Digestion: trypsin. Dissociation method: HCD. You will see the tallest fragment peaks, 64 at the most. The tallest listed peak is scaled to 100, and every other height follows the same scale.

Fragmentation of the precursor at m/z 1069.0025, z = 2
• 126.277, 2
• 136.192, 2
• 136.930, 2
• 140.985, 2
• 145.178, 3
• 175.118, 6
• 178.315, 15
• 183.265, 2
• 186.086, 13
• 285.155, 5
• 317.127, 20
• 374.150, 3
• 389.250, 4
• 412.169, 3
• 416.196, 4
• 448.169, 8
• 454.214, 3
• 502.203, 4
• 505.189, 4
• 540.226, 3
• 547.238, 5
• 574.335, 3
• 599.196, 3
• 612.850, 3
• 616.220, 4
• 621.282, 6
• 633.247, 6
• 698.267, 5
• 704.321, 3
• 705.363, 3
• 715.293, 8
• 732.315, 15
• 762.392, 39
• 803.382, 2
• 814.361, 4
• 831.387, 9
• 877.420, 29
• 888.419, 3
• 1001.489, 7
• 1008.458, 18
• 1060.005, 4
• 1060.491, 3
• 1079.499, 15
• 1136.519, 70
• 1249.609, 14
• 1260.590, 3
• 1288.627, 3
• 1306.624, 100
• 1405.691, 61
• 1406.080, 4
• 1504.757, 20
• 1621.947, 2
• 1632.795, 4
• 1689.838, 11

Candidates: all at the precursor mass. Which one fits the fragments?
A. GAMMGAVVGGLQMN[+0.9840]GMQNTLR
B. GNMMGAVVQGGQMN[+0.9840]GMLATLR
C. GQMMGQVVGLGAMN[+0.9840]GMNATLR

C = GQMMGQVVGLGAMN[+0.9840]GMNATLR.

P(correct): 99%
Peaks accounted for:
  175.118 y1
  186.086 b2
  285.155 internal GQV
  317.127 b3
  374.150 internal GMNA
  389.250 y3
  416.196 internal MGQV
  448.169 b4
  505.189 b5
  574.335 y5
  616.220 b6-NH3
  633.247 b6
  704.321 a7
  715.293 b7-NH3
  732.315 b7
  762.392 y7
  814.361 b8-NH3
  831.387 b8
  877.420 y8
  1001.489 b10
  1008.458 y9
  1060.005 precursor-H2O²⁺
  1060.491 precursor-NH3²⁺
  1079.499 y10
  1136.519 y11
  1249.609 y12
  1260.590 b13
  1306.624 y13
  1405.691 y14
  1504.757 y15
  1689.838 y17